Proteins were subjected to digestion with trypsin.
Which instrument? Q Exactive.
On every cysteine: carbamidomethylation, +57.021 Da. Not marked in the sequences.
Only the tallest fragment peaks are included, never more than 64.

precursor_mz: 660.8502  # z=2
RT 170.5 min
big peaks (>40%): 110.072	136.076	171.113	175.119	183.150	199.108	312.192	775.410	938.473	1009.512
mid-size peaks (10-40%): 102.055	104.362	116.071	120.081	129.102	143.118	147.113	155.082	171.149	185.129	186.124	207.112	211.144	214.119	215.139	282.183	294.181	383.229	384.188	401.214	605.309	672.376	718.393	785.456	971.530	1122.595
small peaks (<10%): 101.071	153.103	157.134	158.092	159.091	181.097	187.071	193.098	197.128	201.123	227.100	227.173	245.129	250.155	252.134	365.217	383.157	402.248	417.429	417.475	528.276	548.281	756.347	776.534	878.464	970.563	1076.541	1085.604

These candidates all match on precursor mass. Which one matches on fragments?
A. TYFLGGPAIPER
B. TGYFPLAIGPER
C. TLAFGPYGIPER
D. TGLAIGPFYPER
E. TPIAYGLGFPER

Candidate E: TPIAYGLGFPER. Matched b and y fragment ions: 2 for A, 2 for B, 3 for C, 2 for D and 12 for E.

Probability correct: 99%
Labelled peaks: 175.119: y1; 401.214: y3; 548.281: y4; 605.309: y5; 718.393: y6; 775.410: y7; 938.473: y8; 1009.512: y9; 1122.595: y10; 199.108: b2; 312.192: b3; 383.229: b4; 158.092: y1-NH3; 384.188: y3-NH3; 181.097: b2-H2O; 294.181: b3-H2O; 365.217: b4-H2O; 171.113: a2; 157.134: internal-IA-CO; 183.150: internal-PI-CO; 185.129: internal-IA; 211.144: internal-PI; 245.129: internal-FP; 282.183: internal-PIA; 102.055: imm(E); 120.081: imm(F); 136.076: imm(Y)